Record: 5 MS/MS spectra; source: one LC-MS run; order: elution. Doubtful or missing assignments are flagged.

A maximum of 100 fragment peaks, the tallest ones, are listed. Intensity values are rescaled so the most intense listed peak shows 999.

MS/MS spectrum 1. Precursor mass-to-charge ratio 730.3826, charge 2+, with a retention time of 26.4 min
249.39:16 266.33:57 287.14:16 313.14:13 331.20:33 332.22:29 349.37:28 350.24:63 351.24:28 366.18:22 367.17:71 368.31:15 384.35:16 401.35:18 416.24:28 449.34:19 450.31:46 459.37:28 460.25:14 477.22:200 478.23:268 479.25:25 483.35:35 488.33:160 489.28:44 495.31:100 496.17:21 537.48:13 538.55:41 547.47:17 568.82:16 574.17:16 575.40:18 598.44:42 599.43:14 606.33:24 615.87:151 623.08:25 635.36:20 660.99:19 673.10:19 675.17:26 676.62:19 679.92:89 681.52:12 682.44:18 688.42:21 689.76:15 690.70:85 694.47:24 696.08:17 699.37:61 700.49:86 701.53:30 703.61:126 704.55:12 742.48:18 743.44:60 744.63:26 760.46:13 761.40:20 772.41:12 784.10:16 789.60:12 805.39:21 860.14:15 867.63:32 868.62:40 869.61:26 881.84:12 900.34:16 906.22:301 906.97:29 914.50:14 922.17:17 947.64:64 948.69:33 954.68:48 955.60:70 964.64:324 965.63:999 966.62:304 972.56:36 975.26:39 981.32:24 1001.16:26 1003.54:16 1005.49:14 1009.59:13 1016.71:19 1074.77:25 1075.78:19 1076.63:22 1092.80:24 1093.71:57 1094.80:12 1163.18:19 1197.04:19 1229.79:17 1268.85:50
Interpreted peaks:
  488.33 y4
  700.49 y6
  868.62 y8
  965.63 y9
  483.35 y9^2
  1093.71 y10
  615.87 y11^2
  367.17 b3
  495.31 b4
  972.56 b9
  947.64 y9-H2O
  1076.63 y10-NH3
  349.37 b3-H2O
  350.24 b3-NH3
  477.22 b4-H2O
  478.23 b4-NH3
  743.44 b7-NH3
  368.31 b3 isotope
  479.25 b4-NH3 isotope
  489.28 y4 isotope
  496.17 b4 isotope
  701.53 y6 isotope
  744.63 b7-NH3 isotope
  869.61 y8 isotope
  948.69 y9-H2O isotope
  966.62 y9 isotope
  1094.80 y10 isotope
Assignment: QTHQPPAPN[Deamidated]SLIR, 0.95

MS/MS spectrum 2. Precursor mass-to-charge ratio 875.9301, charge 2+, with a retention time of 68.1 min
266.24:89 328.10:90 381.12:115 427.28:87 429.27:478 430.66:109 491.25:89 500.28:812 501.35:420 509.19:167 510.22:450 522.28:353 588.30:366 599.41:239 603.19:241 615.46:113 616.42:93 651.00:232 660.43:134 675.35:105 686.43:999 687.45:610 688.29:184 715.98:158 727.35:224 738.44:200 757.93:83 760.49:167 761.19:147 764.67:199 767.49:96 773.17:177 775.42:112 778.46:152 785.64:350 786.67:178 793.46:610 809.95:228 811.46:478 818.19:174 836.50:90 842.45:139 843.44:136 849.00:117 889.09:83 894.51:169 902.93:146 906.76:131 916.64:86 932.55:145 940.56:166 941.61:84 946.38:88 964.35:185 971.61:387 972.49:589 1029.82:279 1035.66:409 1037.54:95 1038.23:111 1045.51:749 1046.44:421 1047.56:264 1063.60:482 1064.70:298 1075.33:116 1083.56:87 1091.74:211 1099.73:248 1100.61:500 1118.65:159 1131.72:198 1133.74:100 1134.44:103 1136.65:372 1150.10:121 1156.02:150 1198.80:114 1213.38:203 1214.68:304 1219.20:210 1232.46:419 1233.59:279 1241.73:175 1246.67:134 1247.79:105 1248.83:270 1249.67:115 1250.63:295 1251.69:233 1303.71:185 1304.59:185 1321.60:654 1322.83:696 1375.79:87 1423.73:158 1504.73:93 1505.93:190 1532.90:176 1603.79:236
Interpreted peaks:
  510.22 y4
  793.46 y6
  1035.66 y8
  1136.65 y9
  1322.83 y10
  1423.73 y11
  328.10 b4
  429.27 b5
  615.46 b6
  1241.73 b11
  775.42 y6-H2O
  1118.65 y9-H2O
  940.56 b9-H2O
  1037.54 b10-H2O
  941.61 b9-H2O isotope
Assignment: GAQATWTELPWPHEK, 0.99

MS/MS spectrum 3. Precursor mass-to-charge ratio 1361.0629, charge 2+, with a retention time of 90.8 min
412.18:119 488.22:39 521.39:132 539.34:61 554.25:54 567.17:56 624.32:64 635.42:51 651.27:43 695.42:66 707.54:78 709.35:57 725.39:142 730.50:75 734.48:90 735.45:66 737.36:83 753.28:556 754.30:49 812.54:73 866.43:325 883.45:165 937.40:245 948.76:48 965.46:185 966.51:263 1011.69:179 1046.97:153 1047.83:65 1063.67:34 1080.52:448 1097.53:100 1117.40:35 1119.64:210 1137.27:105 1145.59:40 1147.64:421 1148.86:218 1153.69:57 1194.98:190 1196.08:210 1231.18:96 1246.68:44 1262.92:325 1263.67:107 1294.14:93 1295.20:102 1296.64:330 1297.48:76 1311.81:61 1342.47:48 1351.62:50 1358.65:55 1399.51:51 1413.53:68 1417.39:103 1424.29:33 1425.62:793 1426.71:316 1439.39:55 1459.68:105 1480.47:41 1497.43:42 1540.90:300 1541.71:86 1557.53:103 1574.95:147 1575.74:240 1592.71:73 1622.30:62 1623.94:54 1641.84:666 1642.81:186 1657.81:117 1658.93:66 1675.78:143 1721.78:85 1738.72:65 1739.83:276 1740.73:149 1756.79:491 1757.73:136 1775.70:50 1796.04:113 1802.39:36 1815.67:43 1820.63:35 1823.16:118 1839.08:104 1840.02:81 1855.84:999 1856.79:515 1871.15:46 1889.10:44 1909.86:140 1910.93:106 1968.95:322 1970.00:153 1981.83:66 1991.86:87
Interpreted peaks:
  812.54 y6
  883.45 y7
  1147.64 y9
  1425.62 y11
  1540.90 y12
  1641.84 y13
  1756.79 y14
  1855.84 y15
  1968.95 y16
  567.17 b5
  753.28 b6
  866.43 b7
  965.46 b8
  1080.52 b9
  1296.64 b11
  1459.68 b12
  1675.78 b14
  1909.86 b16
  695.42 y5-H2O
  1738.72 y14-H2O
  1739.83 y14-NH3
  412.18 b4-H2O
  1657.81 b14-H2O
  1991.86 b17-NH3
  539.34 a5
  725.39 a6
  937.40 a8
  1153.69 a10
  754.30 b6 isotope
  1297.48 b11 isotope
  1426.71 y11 isotope
  1541.71 y12 isotope
  1642.81 y13 isotope
  1658.93 b14-H2O isotope
  1740.73 y14-NH3 isotope
  1757.73 y14 isotope
  1856.79 y15 isotope
  1910.93 b16 isotope
  1970.00 y16 isotope
Assignment: [Formyl]-GNDDHWIVDTDYDTYAVQYSC[Carbamidomethyl]R, 0.75; anything else, 0.25

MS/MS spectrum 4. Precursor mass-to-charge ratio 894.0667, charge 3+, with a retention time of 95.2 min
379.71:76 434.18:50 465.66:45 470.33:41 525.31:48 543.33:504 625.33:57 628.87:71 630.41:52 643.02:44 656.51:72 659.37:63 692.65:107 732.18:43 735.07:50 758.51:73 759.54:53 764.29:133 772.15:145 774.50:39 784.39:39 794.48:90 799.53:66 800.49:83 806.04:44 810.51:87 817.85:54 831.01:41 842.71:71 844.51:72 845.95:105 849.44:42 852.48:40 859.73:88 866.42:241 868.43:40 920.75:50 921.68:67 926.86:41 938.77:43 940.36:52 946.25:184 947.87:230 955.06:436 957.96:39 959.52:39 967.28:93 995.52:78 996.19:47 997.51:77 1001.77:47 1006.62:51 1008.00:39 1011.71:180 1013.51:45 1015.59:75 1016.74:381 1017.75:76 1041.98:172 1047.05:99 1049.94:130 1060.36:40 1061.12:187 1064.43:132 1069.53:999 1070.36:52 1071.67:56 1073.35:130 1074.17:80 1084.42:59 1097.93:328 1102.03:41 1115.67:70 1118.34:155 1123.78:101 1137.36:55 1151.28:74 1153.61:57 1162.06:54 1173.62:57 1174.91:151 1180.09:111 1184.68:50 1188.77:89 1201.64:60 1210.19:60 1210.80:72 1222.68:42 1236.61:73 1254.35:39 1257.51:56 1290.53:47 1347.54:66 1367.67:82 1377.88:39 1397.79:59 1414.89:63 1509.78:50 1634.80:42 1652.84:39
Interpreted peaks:
  543.33 y5
  810.51 y8
  955.06 y18^2
  1047.05 y20^2
  1097.93 y21^2
  772.15 b7
  1069.53 b20^2
  1118.34 b21^2
  1174.91 b22^2
  525.31 y5-H2O
  1011.71 y19^2 or y10
Assignment: [Formyl]-WSGQTAIC[Carbamidomethyl]DNGAGYC[Carbamidomethyl]SNPGIPIGTR, 0.35; anything else, 0.65

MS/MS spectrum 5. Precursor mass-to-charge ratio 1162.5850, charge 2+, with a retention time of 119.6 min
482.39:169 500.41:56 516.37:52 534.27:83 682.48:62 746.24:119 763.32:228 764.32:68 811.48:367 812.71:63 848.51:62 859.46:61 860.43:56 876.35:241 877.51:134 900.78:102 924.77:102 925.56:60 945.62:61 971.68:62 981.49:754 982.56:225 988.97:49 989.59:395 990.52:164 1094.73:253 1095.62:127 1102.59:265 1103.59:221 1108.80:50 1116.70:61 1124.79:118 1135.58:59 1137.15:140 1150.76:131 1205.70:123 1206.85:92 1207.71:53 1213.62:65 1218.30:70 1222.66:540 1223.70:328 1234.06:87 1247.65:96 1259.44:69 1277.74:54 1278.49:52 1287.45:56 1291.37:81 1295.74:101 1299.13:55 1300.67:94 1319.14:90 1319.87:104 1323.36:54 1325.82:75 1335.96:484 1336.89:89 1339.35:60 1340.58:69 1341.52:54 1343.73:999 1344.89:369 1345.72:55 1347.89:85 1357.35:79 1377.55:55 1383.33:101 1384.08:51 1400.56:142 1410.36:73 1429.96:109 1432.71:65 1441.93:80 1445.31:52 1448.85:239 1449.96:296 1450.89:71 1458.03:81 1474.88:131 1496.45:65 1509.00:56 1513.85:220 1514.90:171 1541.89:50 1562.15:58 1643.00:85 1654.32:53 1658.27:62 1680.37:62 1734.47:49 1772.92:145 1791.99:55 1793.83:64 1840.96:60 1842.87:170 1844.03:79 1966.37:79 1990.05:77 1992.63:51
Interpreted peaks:
  482.39 y4
  682.48 y6
  811.48 y7
  981.49 y9
  1094.73 y10
  1222.66 y11
  1335.96 y12
  1448.85 y13
  534.27 b4
  763.32 b6
  876.35 b7
  989.59 b8
  1102.59 b9
  1343.73 b11
  1513.85 b13
  1643.00 b14
  1842.87 b16
  1990.05 b17
  1205.70 y11-NH3
  1772.92 y16-H2O
  516.37 b4-H2O
  746.24 b6-NH3
  859.46 b7-NH3
  1213.62 b10-NH3
  1325.82 b11-H2O
  848.51 a7
  764.32 b6 isotope
  877.51 b7 isotope
  982.56 y9 isotope
  990.52 b8 isotope
  1095.62 y10 isotope
  1103.59 b9 isotope
  1206.85 y11-NH3 isotope
  1223.70 y11 isotope
  1336.89 y12 isotope
  1344.89 b11 isotope
  1514.90 b13 isotope
  1844.03 b16 isotope
Assignment: [Formyl]-DYNLNDILLQLGIEEAFTSK, 0.85; anything else, 0.15

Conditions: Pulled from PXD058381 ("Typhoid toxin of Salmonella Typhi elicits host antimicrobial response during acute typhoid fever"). The sample derives from Homo sapiens. Conditions of this sample: material: blood plasma, immunodepleted of 14 abundant proteins. Digestion was done with trypsin. The mass spectrometer used was LTQ Orbitrap Elite, with CID as the fragmentation method. Fragments were measured at unit resolution, so match them within 0.5 m/z.